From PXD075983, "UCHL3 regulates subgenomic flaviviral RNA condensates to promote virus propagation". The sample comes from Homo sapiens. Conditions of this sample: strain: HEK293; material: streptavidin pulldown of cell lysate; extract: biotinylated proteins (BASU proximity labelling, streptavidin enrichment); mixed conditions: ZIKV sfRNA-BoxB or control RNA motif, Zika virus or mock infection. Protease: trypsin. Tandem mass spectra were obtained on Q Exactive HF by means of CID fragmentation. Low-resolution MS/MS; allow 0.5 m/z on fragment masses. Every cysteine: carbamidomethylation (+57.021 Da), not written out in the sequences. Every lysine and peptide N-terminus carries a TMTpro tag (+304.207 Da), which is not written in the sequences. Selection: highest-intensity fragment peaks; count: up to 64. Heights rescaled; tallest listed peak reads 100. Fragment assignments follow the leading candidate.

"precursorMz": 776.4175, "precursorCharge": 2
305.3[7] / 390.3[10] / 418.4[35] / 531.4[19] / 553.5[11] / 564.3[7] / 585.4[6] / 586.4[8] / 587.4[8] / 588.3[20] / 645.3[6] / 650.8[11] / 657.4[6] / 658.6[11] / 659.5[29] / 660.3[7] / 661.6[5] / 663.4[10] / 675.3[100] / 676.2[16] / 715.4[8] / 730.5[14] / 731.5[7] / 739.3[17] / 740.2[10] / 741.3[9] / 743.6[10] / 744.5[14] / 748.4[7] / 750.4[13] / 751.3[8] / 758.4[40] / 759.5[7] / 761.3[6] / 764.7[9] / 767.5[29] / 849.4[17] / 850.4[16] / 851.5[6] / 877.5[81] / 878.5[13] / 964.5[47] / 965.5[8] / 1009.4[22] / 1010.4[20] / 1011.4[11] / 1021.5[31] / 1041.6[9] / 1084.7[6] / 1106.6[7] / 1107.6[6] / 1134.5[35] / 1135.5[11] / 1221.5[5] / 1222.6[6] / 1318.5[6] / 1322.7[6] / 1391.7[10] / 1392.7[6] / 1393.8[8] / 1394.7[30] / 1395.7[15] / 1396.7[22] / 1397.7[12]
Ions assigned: {"588.3": "y_6", "675.3": "y_7", "1021.5": "y_11", "1134.5": "y_12", "418.4": "b_1", "531.4": "b_2", "744.5": "b_5-H2O", "390.3": "a_1", "849.4": "a_6", "877.5": "b_6 or y_9", "964.5": "y_10 or b_7", "767.5": "parent-H2O 2+", "676.2": "y_7 13C", "1135.5": "y_12 13C"}
Possible sequences:
  LLGSSDSPASASR (0.98)
Monoisotopic mass: 1550.8225 Da | Precursor mass error: -1.3 ppm | Matched intensity: 46% | Cleavages seen: 4 of 12 | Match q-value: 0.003 | From protein: Serine/threonine-protein kinase Nek4 (NEK4, P51957) | Taxon: Homo sapiens | Precursor neutral mass: 1550.820 Da